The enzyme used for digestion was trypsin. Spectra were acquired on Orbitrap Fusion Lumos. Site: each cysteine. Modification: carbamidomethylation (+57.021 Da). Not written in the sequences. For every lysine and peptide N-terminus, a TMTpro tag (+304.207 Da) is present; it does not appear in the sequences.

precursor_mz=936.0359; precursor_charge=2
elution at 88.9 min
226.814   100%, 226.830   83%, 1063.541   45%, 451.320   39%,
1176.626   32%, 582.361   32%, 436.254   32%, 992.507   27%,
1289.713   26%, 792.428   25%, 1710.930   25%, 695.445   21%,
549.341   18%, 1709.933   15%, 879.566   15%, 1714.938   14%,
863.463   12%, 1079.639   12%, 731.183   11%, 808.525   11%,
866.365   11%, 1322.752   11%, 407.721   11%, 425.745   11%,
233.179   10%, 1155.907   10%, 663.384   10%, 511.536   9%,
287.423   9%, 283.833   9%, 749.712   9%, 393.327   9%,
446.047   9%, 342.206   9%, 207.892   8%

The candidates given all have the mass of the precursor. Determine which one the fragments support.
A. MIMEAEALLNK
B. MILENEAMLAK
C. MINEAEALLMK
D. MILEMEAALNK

MINEAEALLMK, listed as C. Matched b and y ions by option: 4 for A, 4 for B, 15 for C and 4 for D.

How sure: confident, 99%
What each peak is:
436.25  b1
451.32  y1
549.34  b2
582.36  y2
663.38  b3
695.45  y3
792.43  b4
808.53  y4
863.46  b5
879.57  y5
992.51  b6
1063.54  b7
1079.64  y7
1176.63  b8
1289.71  b9